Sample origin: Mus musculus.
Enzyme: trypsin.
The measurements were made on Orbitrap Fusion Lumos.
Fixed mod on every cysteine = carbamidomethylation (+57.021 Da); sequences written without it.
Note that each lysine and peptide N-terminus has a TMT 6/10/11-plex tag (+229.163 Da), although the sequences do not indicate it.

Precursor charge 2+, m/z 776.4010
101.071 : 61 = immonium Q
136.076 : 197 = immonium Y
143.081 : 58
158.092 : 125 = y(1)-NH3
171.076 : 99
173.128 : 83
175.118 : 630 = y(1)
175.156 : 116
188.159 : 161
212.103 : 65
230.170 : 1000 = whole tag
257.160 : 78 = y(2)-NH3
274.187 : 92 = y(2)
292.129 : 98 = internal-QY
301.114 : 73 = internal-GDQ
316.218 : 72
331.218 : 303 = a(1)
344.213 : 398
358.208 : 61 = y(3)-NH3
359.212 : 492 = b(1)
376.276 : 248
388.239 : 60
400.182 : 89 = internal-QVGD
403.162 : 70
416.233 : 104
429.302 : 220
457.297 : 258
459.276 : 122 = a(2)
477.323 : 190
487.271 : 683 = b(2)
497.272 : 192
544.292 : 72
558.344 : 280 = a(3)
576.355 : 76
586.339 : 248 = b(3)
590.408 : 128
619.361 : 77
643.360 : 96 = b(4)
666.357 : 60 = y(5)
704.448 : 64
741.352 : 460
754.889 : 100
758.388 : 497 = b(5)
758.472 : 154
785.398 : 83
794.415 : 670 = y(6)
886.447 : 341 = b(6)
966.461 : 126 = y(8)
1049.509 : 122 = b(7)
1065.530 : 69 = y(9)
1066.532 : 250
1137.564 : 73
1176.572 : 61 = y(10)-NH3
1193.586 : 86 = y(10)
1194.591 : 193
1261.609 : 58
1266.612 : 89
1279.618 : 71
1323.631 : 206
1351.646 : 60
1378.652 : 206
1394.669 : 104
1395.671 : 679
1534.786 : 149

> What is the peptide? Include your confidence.
#1 EQVGDQYQTVR (0.99)

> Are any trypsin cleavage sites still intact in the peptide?
There are none.

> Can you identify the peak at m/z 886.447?
The peak at m/z 886.447 comes from b(6), that is, the first 6 residues (EQVGDQ), charge 1+.

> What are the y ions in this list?
y1, y2, y5, y6, y8, y9 and y10.